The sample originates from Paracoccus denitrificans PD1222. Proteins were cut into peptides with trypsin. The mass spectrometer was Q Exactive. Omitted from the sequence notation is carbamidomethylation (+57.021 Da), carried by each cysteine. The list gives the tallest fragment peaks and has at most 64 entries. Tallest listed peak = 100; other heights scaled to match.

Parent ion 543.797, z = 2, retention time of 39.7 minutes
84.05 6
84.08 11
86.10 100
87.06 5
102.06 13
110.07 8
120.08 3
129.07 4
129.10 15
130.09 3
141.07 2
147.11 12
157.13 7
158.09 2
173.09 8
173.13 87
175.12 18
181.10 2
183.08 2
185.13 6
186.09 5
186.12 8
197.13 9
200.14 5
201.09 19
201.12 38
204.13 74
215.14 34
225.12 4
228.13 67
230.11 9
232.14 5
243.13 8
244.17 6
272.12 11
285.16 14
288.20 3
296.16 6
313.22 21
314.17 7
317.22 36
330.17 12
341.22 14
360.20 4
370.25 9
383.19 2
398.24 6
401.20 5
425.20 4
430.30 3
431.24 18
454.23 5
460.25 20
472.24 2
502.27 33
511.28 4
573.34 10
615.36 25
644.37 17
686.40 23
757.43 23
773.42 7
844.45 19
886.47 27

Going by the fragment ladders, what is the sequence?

Precursor m/z = 543.797, charge = 2+, neutral mass = 1085.579 Da.

y ladder from the C-terminus, baseline water + proton = 19.018:
y1 175.12: +156.10 = R
y2 232.14: +57.02 = G
y3 360.20: +128.06 = Q
y4 431.24: +71.04 = A
y5 502.27: +71.03 = A
y6 615.36: +113.09 = L/I
y7 686.40: +71.04 = A
y8 757.43: +71.03 = A
y9 886.47: +129.04 = E
Beyond the last y ion, up to the whole peptide (MH+): 200.12 = possibly L/I + S, or T + V (order not shown)

b ions in order from the N-terminus, measured from a proton (1.007):
b2 201.12: +200.11 = possibly L/I + S, or T + V (order not shown)
b3 330.17: +129.05 = E
b4 401.20: +71.03 = A
b5 472.24: +71.04 = A

Result: {200.11}EAALAAQGR, incomplete where a mass is shown. Each L may be isoleucine.

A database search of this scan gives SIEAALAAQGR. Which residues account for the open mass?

The gap of 200.11 is SI, calculated 200.116.
The whole peptide comes to 1085.583 Da, against 1085.579 measured.

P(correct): 99%
Assignments: 175.12 = y1, 232.14 = y2, 360.20 = y3, 431.24 = y4, 502.27 = y5, 615.36 = y6, 686.40 = y7, 757.43 = y8, 886.47 = y9, 201.12 = b2, 330.17 = b3, 401.20 = b4, 472.24 = b5, 158.09 = y1-NH3, 383.19 = b4-H2O, 454.23 = b5-H2O, 173.13 = a2, 157.13 = internal AL-CO, 173.09 = internal EA-CO, 183.08 = internal EA-H2O, 185.13 = internal AL, 186.09 = internal QG, 201.09 = internal EA, 215.14 = internal IE-CO, 225.12 = internal IE-H2O, 243.13 = internal IE, 272.12 = internal EAA, 296.16 = internal IEA-H2O, 314.17 = internal IEA, 84.05 = imm(E-H2O), 86.10 = imm(L/I), 102.06 = imm(E)